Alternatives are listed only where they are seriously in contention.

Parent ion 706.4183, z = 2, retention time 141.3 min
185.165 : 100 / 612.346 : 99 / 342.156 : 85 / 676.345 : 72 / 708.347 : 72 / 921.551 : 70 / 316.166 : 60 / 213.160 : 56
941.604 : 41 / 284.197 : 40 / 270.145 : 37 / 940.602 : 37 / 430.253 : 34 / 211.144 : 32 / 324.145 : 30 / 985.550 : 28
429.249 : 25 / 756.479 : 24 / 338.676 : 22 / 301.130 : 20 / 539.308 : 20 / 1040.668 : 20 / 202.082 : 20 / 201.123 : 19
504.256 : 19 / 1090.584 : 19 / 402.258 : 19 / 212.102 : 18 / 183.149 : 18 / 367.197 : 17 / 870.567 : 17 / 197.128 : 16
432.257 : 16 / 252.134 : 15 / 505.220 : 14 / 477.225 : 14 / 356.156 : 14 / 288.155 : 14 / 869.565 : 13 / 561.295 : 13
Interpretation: SNATVALSLPAVIR
ID confidence: toss-up
Precursor neutral mass: 1410.822 Da
Ions assigned: {"b2": 202.082, "b4-H2O": 356.156}

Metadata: Taxon: Chlorobaculum tepidum TLS. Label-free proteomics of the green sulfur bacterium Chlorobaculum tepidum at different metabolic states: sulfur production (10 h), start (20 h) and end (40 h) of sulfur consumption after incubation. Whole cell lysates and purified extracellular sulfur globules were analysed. The sample: material: whole cell lysate; time: 20 hours post incubation. Protease: trypsin. Fragmentation type: HCD.